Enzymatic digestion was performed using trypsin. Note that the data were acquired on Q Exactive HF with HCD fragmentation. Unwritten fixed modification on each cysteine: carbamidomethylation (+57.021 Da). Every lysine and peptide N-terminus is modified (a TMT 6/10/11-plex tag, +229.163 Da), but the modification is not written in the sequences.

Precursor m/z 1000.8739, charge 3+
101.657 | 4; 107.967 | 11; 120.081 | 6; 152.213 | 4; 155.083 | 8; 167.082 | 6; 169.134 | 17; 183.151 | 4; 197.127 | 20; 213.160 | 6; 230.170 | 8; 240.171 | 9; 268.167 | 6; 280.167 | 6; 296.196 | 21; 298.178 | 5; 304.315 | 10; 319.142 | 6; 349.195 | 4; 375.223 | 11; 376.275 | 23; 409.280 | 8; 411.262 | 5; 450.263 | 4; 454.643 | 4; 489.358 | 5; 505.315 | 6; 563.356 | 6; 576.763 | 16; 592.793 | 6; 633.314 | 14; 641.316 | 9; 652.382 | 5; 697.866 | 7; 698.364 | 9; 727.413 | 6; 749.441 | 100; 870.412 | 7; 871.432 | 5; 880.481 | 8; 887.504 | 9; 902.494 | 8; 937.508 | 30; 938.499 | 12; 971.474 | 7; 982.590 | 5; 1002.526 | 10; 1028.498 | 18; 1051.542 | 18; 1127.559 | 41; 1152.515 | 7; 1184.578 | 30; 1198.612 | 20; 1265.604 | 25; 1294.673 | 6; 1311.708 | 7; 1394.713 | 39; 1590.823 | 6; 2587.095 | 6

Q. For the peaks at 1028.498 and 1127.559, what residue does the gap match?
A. The difference is 99.061, which corresponds to valine (V), residue mass 99.068.

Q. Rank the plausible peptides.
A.
#1 GYYEQTGVGPLPVVLFNGMPFEK (0.99)

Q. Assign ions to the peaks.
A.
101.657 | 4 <unknown>; 107.967 | 11 <unknown>; 120.081 | 6 <imm(F)>; 152.213 | 4 <unknown>; 155.083 | 8 <internal-GP>; 167.082 | 6 <unknown>; 169.134 | 17 <internal-PV-CO>; 183.151 | 4 <unknown>; 197.127 | 20 <internal-PV>; 213.160 | 6 <internal-VL>; 230.170 | 8 <cleaved tag>; 240.171 | 9 <unknown>; 268.167 | 6 <internal-GPL>; 280.167 | 6 <unknown>; 296.196 | 21 <internal-PVV>; 298.178 | 5 <unknown>; 304.315 | 10 <unknown>; 319.142 | 6 <internal-FNG>; 349.195 | 4 <unknown>; 375.223 | 11 <y(4)++>; 376.275 | 23 <y(1)>; 409.280 | 8 <internal-LPVV>; 411.262 | 5 <unknown>; 450.263 | 4 <b(2)>; 454.643 | 4 <unknown>; 489.358 | 5 <unknown>; 505.315 | 6 <y(2)>; 563.356 | 6 <unknown>; 576.763 | 16 <unknown>; 592.793 | 6 <unknown>; 633.314 | 14 <unknown>; 641.316 | 9 <unknown>; 652.382 | 5 <y(3)>; 697.866 | 7 <unknown>; 698.364 | 9 <unknown>; 727.413 | 6 <unknown>; 749.441 | 100 <y(4)>; 870.412 | 7 <b(5)>; 871.432 | 5 <unknown>; 880.481 | 8 <y(5)>; 887.504 | 9 <unknown>; 902.494 | 8 <unknown>; 937.508 | 30 <y(6)>; 938.499 | 12 <unknown>; 971.474 | 7 <b(6)>; 982.590 | 5 <unknown>; 1002.526 | 10 <unknown>; 1028.498 | 18 <b(7)>; 1051.542 | 18 <y(7)>; 1127.559 | 41 <b(8)>; 1152.515 | 7 <unknown>; 1184.578 | 30 <b(9)>; 1198.612 | 20 <y(8)>; 1265.604 | 25 <unknown>; 1294.673 | 6 <y(9)-NH3>; 1311.708 | 7 <y(9)>; 1394.713 | 39 <b(11)>; 1590.823 | 6 <b(13)>; 2587.095 | 6 <unknown>

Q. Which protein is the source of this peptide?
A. UDP-glucose:glycoprotein glucosyltransferase 1 (Uggt1, Q9JLA3), residues 621 to 643; the same sequence is also encoded elsewhere (other genes: 1).

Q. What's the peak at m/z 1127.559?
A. Ion b(8) is the peak at m/z 1127.559: the first 8 residues (GYYEQTGV), charge 1+.